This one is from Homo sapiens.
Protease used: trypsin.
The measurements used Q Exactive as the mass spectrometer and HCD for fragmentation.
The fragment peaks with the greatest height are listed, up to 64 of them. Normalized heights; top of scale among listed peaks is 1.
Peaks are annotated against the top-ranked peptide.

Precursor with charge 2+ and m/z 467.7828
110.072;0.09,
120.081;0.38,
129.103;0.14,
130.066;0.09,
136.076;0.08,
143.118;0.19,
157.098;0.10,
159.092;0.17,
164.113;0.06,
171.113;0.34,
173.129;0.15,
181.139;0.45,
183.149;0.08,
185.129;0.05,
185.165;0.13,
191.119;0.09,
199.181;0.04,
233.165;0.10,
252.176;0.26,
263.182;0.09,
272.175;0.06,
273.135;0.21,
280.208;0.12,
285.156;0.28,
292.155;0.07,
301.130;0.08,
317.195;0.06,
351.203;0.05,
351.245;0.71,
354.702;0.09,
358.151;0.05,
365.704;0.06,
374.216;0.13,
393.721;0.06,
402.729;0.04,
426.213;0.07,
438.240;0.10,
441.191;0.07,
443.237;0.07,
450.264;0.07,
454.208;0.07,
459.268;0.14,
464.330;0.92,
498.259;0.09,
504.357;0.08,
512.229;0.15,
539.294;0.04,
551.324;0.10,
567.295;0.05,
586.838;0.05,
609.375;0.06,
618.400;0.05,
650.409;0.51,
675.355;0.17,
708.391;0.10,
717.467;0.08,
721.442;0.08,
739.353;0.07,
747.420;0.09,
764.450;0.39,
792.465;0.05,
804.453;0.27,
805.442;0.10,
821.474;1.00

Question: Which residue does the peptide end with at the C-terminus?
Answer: Arginine (R)

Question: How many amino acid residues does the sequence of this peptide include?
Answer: Peptide length = 8 residues.

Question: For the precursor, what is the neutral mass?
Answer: 933.551 Da [(m/z − 1.00728) × 2].

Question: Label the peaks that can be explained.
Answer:
181.139 y1
280.208 y2
351.245 y3
464.330 y4
650.409 y5
764.450 y6
821.474 y7
171.113 b2
285.156 b3
164.113 y1-17
263.182 y2-17
317.195 y5-17^2
747.420 y6-17
374.216 y6-17^2
804.453 y7-17
402.729 y7-17^2
454.208 b4-17
567.295 b5-17
143.118 a2
459.268 precursor-17^2
185.129 internal-LA
273.135 internal-NW-28
301.130 internal-NW
358.151 internal-GNW
159.092 immonium W

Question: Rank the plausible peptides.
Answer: LGNWLAVR[+6.0201] [99%]

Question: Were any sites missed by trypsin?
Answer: Count: 0.

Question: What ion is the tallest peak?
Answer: For m/z 821.474, the assignment is y7: the last 7 residues (GNWLAVR), charge 1+.